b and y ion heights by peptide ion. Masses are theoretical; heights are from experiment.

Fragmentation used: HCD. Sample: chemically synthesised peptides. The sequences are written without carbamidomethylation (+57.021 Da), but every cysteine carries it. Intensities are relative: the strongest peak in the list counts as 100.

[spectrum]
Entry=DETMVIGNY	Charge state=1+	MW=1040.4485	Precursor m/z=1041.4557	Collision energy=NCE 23
(296.124,4) y2
(346.124,8) b3
(353.146,3) y3
(466.230,30) y4
(477.165,36) b4
(565.298,13) y5
(576.233,100) b5
(689.317,49) b6
(696.339,4) y6
(746.339,19) b7
(797.386,4) y7

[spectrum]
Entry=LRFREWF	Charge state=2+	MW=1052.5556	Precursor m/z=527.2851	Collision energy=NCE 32
(166.086,65) y1
(270.192,18) b2
(287.185,22) b4^2
(351.706,100) b5^2
(352.166,12) y2
(417.261,2) b3
(444.746,46) b6^2
(470.743,15) y6^2
(637.309,10) y4
(702.405,2) b5
(784.378,55) y5

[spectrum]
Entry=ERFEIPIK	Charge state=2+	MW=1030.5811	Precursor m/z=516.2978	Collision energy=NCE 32
(147.113,31) y1
(260.197,4) y2
(281.635,1) b4^2
(286.151,1) b2
(300.192,2) y5^2
(338.177,3) b5^2
(357.250,21) y3
(386.703,9) b6^2
(433.219,2) b3
(451.777,5) y7^2
(470.334,4) y4
(562.262,44) b4
(675.346,100) b5
(746.445,2) y6
(772.399,4) b6
(885.483,29) b7

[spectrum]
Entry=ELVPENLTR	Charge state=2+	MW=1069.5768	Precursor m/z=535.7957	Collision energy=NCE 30
(175.119,2) y1
(243.134,39) b2
(276.167,1) y2
(342.202,4) b3
(365.198,51) y6^2
(414.732,5) y7^2
(503.294,9) y4
(632.336,6) y5
(729.389,100) y6
(828.457,9) y7

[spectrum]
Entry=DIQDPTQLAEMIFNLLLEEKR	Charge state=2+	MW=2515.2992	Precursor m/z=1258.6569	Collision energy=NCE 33
(175.119,82) y1
(229.118,47) b2
(303.214,59) y2
(357.177,35) b3
(432.257,35) y3
(472.204,35) b4
(561.299,59) y4
(674.383,71) y5
(787.467,59) y6
(798.363,12) b7
(803.437,18) y13^2
(911.447,18) b8
(1014.594,65) y8
(1023.059,12) y17^2
(1111.527,12) b10
(1161.663,100) y9
(1274.747,59) y10
(1405.787,47) y11
(1534.830,65) y12
(1605.867,59) y13
(1718.951,12) y14

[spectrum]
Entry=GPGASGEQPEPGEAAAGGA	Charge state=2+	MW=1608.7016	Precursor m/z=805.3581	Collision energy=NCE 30
(147.076,2) y2
(155.081,6) b2
(204.098,2) y3
(212.103,6) b3
(275.135,18) y4
(283.140,13) b4
(346.172,10) y5
(370.172,6) b5
(417.209,8) y6
(427.194,4) b6
(546.252,2) y7
(556.236,14) b7
(603.273,1) y8
(684.295,60) b8
(700.326,63) y9
(781.348,5) b9
(910.390,100) b10
(926.421,22) y11
(1007.443,2) b11
(1064.464,5) b12
(1193.507,23) b13
(1264.544,15) b14
(1335.581,9) b15

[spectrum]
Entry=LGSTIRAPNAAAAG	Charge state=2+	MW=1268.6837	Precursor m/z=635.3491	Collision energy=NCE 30
(147.076,24) y2
(171.113,7) b2
(218.114,15) y3
(258.145,4) b3
(289.151,3) y4
(359.193,2) b4
(360.188,2) y5
(455.759,12) b9^2
(456.257,9) y10^2
(491.277,75) b10^2
(526.796,100) b11^2
(562.315,48) b12^2
(571.283,4) y7
(597.833,5) b13^2
(628.378,11) b6
(642.321,1) y8
(699.415,14) b7
(796.468,3) b8
(798.422,8) y9
(910.510,8) b9
(911.506,6) y10
(981.548,17) b10
(1012.553,2) y11
(1052.585,38) b11
(1099.585,2) y12
(1123.622,20) b12
(1156.607,2) y13

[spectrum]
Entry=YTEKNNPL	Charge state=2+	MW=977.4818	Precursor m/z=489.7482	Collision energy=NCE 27
(229.155,100) y2
(265.118,38) b2
(375.674,18) b6^2
(424.201,15) b7^2
(522.256,6) b4
(585.336,18) y5
(636.299,8) b5
(714.378,99) y6
(750.342,87) b6
(815.426,63) y7